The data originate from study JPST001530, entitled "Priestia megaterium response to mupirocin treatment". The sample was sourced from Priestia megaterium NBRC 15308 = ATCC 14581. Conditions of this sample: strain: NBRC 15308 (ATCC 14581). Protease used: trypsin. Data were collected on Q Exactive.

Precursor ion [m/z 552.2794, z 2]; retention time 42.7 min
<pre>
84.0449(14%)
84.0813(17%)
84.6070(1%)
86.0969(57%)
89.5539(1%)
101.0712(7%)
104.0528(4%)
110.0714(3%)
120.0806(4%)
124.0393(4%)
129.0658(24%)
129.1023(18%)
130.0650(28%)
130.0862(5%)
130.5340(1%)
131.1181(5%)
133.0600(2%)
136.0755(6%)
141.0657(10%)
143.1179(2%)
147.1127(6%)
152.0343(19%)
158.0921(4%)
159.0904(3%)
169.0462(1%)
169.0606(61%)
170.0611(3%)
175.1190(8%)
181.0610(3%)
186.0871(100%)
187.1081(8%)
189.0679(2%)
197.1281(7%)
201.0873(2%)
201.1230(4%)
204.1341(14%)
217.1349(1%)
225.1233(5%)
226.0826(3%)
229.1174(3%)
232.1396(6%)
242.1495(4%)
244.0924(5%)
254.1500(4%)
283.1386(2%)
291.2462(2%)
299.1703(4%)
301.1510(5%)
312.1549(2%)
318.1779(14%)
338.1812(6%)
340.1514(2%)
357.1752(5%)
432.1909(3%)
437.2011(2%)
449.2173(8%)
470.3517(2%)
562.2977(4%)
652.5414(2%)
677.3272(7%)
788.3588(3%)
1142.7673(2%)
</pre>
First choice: GQIQDIMNGK
Certainty: secure, 99%
Molecular formula: C45H78N14O16S
Precursor mass error: +0.1 ppm
Explained intensity: 68%
Source protein: PTS system glucose-specific EIICBA component (ptsG, A0A0B6AIX7)
Species: Priestia megaterium
Order not fixed by the main ion series: G1-Q2
Matched peaks: y1+ (147.1127); y2+ (204.1341); y3+ (318.1779); y4+ (449.2173); y5+ (562.2977); y6+ (677.3272); b2+ (186.0871); b3+ (299.1703); y1-H2O+ (129.1023); y1-NH3+ (130.0862); y2-NH3+ (187.1081); y3-NH3+ (301.1510); y4-NH3+ (432.1909); y7-NH3+ (788.3588); b2-NH3+ (169.0606); a2+ (158.0921); int DI-CO (201.1230); int DI (229.1174); int QI (242.1495); int QD (244.0924); int IQD (357.1752); imm Q-NH3 (84.0449); imm K-NH3 (84.0813); imm L/I (86.0969); imm Q (101.0712); imm M (104.0528)